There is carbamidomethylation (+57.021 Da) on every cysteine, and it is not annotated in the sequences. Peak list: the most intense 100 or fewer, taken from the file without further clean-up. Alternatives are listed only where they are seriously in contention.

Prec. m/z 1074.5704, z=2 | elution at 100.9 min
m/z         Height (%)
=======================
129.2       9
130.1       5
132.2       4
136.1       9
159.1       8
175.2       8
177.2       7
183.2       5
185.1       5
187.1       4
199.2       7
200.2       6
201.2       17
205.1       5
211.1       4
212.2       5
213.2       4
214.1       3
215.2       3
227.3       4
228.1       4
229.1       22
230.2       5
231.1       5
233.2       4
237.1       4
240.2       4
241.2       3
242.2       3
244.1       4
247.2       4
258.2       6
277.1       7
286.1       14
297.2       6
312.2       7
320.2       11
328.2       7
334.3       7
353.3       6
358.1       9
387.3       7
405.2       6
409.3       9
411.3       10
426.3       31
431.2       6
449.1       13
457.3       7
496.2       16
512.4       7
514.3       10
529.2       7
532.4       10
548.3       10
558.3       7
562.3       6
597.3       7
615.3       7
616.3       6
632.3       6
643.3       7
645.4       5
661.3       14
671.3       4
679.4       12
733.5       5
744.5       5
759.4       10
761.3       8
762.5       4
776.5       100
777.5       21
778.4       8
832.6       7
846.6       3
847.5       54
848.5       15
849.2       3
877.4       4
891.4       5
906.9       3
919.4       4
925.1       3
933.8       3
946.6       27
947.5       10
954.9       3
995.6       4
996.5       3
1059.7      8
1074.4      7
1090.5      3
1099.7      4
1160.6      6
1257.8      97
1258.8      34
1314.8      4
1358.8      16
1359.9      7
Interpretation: EVLDGFETPTLVAPPGVPGPR - 99%
Elemental formula: C98H154N24O30
Precursor error: -0.0 ppm
Intensity explained: 58%
Cleavages seen: 14 of 20
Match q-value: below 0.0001
From protein: Linear gramicidin synthetase subunit D (mps2, Q3L891)
Organism: Mycolicibacterium smegmatis
Order taken from the database: E1-V2, L3-D4, P15-V17, P18-P20
Fragment matches:
175.2 y1
426.3 y4
679.4 y7
776.5 y8
847.5 y9
946.6 y10
1059.7 y11
1160.6 y12
1257.8 y13
1358.8 y14
744.5 y15++
229.1 b2
457.3 b4
514.3 b5
661.3 b6
891.4 b8
312.2 y3-NH3
409.3 y4-NH3
759.4 y8-NH3
211.1 b2-H2O
496.2 b5-H2O
643.3 b6-H2O
201.2 a2
777.5 y8 isotope
848.5 y9 isotope
947.5 y10 isotope
1258.8 y13 isotope
1359.9 y14 isotope

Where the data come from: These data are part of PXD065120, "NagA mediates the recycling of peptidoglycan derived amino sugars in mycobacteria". Source organism: Mycolicibacterium smegmatis. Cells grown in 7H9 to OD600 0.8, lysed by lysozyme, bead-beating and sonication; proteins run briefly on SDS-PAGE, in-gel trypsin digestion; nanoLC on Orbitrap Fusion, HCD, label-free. Protease used: trypsin. The instrument in this experiment was Orbitrap Fusion. Expect fragment mass errors of up to 0.5 m/z.